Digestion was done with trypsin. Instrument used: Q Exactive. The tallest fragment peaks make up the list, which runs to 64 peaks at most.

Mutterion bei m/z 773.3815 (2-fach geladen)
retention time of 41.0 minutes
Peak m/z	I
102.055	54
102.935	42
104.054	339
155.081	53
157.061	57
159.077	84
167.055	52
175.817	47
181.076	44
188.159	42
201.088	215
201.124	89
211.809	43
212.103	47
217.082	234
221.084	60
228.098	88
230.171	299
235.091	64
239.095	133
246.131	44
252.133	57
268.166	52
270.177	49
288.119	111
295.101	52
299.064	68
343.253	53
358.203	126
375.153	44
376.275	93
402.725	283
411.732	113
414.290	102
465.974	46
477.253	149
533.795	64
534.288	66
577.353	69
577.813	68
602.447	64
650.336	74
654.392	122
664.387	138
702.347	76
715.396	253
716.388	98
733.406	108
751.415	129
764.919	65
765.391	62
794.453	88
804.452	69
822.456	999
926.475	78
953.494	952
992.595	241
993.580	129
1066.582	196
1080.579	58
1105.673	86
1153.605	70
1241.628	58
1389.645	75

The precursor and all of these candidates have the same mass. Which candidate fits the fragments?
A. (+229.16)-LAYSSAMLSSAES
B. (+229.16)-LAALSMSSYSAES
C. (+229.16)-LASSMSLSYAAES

A, (+229.16)-LAYSSAMLSSAES. Matched b and y ions by option: 10 for A, 4 for B and 3 for C.

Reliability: high
Fragment matches: 102.055 imm E; 104.054 imm M; 159.077 int(SA); 201.088 int(AE); 201.124 int(LS); 217.082 y2-H2O; 230.171 whole tag; 235.091 y2; 288.119 y3-H2O; 343.253 b1; 375.153 y4-H2O; 414.290 b2; 577.353 b3; 664.387 b4; 733.406 b5-H2O; 751.415 b5; 794.453 a6; 822.456 b6; 953.494 b7; 1066.582 b8; 1153.605 b9